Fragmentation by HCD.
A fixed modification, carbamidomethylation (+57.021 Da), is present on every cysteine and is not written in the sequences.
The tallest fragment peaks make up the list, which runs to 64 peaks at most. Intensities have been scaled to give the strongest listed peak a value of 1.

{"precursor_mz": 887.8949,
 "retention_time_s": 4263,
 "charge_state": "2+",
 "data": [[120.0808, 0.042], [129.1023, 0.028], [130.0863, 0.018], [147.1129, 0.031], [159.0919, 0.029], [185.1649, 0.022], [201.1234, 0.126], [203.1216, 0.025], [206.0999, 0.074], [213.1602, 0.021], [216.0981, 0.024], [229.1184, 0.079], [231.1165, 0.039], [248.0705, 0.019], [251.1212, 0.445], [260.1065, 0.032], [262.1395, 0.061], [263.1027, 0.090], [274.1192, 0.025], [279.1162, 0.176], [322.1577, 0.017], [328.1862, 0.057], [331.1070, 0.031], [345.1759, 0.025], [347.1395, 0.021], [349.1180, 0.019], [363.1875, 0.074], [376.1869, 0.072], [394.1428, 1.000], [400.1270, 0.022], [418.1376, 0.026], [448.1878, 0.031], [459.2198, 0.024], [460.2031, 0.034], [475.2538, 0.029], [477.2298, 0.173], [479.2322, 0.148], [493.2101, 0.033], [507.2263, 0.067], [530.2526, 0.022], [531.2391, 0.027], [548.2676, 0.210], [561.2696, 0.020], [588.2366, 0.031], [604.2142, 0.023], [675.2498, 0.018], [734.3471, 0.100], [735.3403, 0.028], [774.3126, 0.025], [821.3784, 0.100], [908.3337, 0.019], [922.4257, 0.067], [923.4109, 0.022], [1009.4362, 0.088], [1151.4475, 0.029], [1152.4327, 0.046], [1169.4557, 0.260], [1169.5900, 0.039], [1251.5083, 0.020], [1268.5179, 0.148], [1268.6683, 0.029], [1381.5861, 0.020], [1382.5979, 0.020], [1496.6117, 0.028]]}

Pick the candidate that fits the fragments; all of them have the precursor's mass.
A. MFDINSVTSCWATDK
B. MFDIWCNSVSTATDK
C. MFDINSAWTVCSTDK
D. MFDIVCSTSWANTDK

The answer is D.

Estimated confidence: confident
Interpreted peaks: 147.1129 = y1, 262.1395 = y2, 363.1875 = y3, 477.2298 = y4, 548.2676 = y5, 734.3471 = y6, 821.3784 = y7, 922.4257 = y8, 279.1162 = b2, 394.1428 = b3, 507.2263 = b4, 129.1023 = y1-H2O, 130.0863 = y1-NH3, 345.1759 = y3-H2O, 459.2198 = y4-H2O, 460.2031 = y4-NH3, 530.2526 = y5-H2O, 531.2391 = y5-NH3, 1496.6117 = b13-NH3, 251.1212 = a2, 479.2322 = a4, 185.1649 = internal IV-CO, 201.1234 = internal DI-CO, 213.1602 = internal IV, 216.0981 = internal NT, 229.1184 = internal DI, 248.0705 = internal CS, 260.1065 = internal VC, 263.1027 = internal FD, 274.1192 = internal SW, 328.1862 = internal DIV, 331.1070 = internal CST-H2O, 347.1395 = internal VCS, 349.1180 = internal CST, 376.1869 = internal FDI, 448.1878 = internal VCST, 475.2538 = internal FDIV, 120.0808 = F immonium, 159.0919 = W immonium